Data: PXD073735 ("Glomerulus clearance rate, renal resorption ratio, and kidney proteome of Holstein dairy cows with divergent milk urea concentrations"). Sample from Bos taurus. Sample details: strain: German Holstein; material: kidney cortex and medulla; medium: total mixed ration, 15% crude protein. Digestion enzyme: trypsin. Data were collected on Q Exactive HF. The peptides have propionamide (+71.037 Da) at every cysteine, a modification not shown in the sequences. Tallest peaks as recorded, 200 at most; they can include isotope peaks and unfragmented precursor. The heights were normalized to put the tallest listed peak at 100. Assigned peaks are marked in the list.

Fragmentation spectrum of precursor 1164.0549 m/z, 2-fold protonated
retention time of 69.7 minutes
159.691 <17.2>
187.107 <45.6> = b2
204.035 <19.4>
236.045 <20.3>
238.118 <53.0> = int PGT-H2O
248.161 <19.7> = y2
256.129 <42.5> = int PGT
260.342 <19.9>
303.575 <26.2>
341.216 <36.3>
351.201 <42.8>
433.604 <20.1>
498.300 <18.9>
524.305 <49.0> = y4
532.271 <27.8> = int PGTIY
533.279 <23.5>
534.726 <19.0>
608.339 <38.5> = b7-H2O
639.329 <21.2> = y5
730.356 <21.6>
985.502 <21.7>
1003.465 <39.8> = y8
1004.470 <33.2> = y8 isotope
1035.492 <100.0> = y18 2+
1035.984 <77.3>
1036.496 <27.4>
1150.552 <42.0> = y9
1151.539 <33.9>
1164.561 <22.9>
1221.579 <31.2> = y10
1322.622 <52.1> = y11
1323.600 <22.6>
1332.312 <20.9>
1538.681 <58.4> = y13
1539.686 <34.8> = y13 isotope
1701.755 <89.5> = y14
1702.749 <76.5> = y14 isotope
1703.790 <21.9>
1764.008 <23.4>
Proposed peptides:
* SVAPGTIYSETAFSNYDYLTK [99%]
Elemental formula: C106H155N23O36 | Calculated mass: 2326.1005 Da | Matched intensity: 61% | Cleavages seen: 11 of 20 | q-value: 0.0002 | Species: Bos taurus | Observed mass: 2326.095 Da | Residues the ladder does not order: S1-V2, P4-I7, S9-E10, S14-Y16, Y18-L19, T20-K21